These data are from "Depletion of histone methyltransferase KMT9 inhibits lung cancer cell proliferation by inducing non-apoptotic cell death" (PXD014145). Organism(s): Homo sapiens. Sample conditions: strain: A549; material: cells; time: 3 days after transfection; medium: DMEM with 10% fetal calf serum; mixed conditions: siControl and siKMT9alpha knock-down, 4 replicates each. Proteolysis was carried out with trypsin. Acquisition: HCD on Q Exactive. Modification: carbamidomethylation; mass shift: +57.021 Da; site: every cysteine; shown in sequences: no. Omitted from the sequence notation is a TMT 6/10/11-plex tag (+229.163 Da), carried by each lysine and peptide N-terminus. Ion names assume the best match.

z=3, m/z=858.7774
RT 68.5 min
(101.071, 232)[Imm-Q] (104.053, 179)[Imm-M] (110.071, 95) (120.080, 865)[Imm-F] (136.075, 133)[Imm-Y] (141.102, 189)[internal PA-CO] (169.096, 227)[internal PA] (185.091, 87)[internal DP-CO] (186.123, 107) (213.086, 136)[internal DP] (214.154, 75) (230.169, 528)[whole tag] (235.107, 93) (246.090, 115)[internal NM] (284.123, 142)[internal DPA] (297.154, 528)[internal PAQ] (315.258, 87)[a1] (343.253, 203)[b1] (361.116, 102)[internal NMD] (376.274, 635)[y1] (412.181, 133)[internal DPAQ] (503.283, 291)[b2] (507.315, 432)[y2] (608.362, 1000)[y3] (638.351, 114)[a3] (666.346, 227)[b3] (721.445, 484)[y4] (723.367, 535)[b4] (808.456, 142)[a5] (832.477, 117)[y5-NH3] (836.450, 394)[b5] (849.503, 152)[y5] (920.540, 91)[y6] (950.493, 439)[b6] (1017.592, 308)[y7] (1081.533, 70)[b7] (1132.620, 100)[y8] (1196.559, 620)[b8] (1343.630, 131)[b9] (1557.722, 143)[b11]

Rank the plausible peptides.
1. LCYGLNMDFVDPAQITMK	0.99

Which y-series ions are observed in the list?
y1, y2, y3, y4, y5, y6, y7 and y8.

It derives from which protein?
Ribonucleoside-diphosphate reductase large subunit (RRM1, P23921), residues 25 to 42.

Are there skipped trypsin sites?
No site was missed.

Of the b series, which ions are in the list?
b1, b2, b3, b4, b5, b6, b7, b8, b9 and b11.